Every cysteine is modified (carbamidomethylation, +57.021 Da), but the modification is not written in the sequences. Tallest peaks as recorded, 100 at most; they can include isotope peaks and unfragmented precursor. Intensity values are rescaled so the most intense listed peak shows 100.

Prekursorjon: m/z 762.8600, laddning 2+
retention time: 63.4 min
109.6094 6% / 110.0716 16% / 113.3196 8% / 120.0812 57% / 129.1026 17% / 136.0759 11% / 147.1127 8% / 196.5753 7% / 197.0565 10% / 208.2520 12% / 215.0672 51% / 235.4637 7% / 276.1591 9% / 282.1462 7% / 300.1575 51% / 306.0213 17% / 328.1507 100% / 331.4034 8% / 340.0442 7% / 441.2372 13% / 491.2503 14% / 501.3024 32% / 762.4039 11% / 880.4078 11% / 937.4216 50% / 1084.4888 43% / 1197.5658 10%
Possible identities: {"(ac)-DGLLFGPYESQEK": "probable"}
Intensity explained: 77% | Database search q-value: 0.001 | Protein: Dimethylglycine dehydrogenase, mitochondrial (DMGDH, Q9UI17) | Protein positions: 305-317 | Taxon: Homo sapiens | Order not shown by the fragments: D1-G2, P7-E9, S10-Q11
Marked peaks:
120.08,imm F
129.10,y1-H2O
136.08,imm Y
147.11,y1
197.06,b2-H2O
215.07,b2
276.16,y2
300.16,a3
328.15,b3
441.24,b4
491.25,y4
880.41,y7
937.42,y8
1084.49,y9
1197.57,y10

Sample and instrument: The origin of the sample is Homo sapiens. Conditions of this sample: run type: fraction series; material: kidney cortex biopsy, pooled; fraction: gel slice 08. The proteins were cleaved with trypsin. Analysis was carried out on Q Exactive HF.